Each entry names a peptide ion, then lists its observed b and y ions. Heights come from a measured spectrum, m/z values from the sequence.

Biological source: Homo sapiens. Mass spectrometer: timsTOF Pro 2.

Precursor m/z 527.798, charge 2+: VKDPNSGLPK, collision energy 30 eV
343.198 24 b3+
501.303 22 y5+
615.346 26 y6+
641.325 17 b6+
698.347 16 b7+
712.399 25 y7+
811.431 16 b8+
827.426 100 y8+
908.484 14 b9+
955.521 10 y9+

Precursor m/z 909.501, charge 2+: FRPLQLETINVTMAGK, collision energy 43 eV
406.212 100 y4+
507.260 67 y5+
642.372 37 b5+
720.371 37 y7+
833.455 45 y8+
884.499 49 b7+
934.503 26 y9+
1098.631 66 b9+
1176.629 44 y11+
1212.674 30 b10+
1311.742 28 b11+
1412.790 18 b12+
1514.825 41 y14+
1543.830 26 b13+
1671.889 36 b15+

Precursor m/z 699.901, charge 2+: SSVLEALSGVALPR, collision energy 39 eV
272.172 47 y2+
274.140 21 b3+
385.256 87 y3+
387.224 35 b4+
456.293 47 y4+
516.266 34 b5+
555.361 46 y5+
587.304 34 b6+
612.383 88 y6+
699.415 81 y7+
700.388 28 b7+
787.420 22 b8+
812.499 82 y8+
844.441 24 b9+
883.536 89 y9+
943.509 41 b10+
1012.579 100 y10+
1014.547 40 b11+
1125.663 32 y11+

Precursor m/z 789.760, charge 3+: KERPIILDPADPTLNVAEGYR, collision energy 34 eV
395.204 36 y3+
425.779 72 b7++
483.293 29 b8++
524.246 30 y4+
560.293 49 y10++
567.338 44 b10++
595.283 24 y5+
617.807 51 y11++
624.851 51 b11++
694.352 58 y6+
701.852 100 y13++
723.901 35 b13++
737.467 22 b6+
808.395 22 y7+
837.465 79 b15++
850.551 34 b7+
886.999 37 b16++
921.479 50 y8+
965.578 20 b8+
1022.527 38 y9+
1119.579 84 y10+
1133.668 40 b10+
1234.606 21 y11+
1248.695 31 b11+
1305.643 24 y12+
1402.696 31 y13+
1517.723 31 y14+

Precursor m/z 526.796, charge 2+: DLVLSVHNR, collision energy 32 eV
229.118 17 b2+
328.187 38 b3+
426.221 27 y3+
525.289 28 y4+
612.321 100 y5+
725.405 58 y6+
764.430 29 b7+
824.474 34 y7+

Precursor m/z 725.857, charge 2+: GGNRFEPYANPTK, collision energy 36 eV
345.213 57 y3+
385.194 100 b4+
459.256 46 y4+
530.293 47 y5+
661.305 35 b6+
790.409 30 y7+
992.458 46 b9+
1066.520 36 y9+
1106.501 17 b10+
1304.602 54 b12+